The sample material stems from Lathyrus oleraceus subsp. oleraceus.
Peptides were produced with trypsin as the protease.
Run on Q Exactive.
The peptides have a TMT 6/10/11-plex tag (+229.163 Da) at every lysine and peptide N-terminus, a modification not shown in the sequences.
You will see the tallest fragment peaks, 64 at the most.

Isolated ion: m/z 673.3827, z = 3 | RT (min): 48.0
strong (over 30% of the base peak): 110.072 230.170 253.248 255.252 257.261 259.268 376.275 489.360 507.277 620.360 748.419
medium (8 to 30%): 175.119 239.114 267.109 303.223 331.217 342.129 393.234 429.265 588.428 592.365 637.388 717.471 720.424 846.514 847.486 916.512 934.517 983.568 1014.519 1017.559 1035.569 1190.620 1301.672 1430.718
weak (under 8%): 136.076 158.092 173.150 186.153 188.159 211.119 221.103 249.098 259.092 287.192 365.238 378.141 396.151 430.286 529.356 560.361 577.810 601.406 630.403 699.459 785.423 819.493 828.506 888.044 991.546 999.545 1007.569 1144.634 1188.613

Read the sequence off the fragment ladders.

Taking the precursor at m/z 673.3827 with its charge of 3+, we get a neutral mass of 2017.126 Da.

From the C-terminus, the y series, with water plus one proton (19.018) as its origin:
y1 376.275: +357.257 = K(+229.16)
y2 489.360: +113.085 = L/I
y3 588.428: +99.068 = V
y4 717.471: +129.043 = E
y5 846.514: +129.043 = E
y6 983.568: +137.054 = H
Mass difference, last y ion to MH+: 1034.57 = a stretch that the mass alone does not identify

b ladder as read from the N-terminus, with a proton (1.007) as the base:
b1 393.234: +392.227 = Y with the terminal +229.16
b2 507.277: +114.043 = N
b3 620.360: +113.083 = L/I
b4 748.419: +128.059 = Q
b5 847.486: +99.067 = V
b6 934.517: +87.031 = S
b7 1035.569: +101.052 = T
b9 1301.672: +266.103 = a gap that fits E + H (order open)
b10 1430.718: +129.046 = E
Delta (MH+ - H2O - last b): 569.40 = a stretch that the mass alone does not identify

The peptide in the match is YNLQVSTHEEVLK, at 2017.125 Da by calculation. The mass differences alone cannot distinguish L from I.

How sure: 0.99
Peak annotations: 376.275 [y1] | 489.360 [y2] | 588.428 [y3] | 717.471 [y4] | 846.514 [y5] | 983.568 [y6] | 393.234 [b1] | 507.277 [b2] | 620.360 [b3] | 748.419 [b4] | 847.486 [b5] | 934.517 [b6] | 1035.569 [b7] | 1301.672 [b9] | 1430.718 [b10] | 699.459 [y4-H2O] | 828.506 [y5-H2O] | 916.512 [b6-H2O] | 1017.559 [b7-H2O] | 577.810 [b8-H2O^2+] | 365.238 [a1] | 592.365 [a3] | 720.424 [a4] | 819.493 [a5] | 1007.569 [a7] | 211.119 [internal TH-CO] | 221.103 [internal TH-H2O] | 239.114 [internal TH] | 249.098 [internal HE-H2O] | 259.092 [internal EE] | 267.109 [internal HE] | 378.141 [internal HEE-H2O] | 396.151 [internal HEE] | 110.072 [immonium H] | 136.076 [immonium Y] | 230.170 [cleaved tag]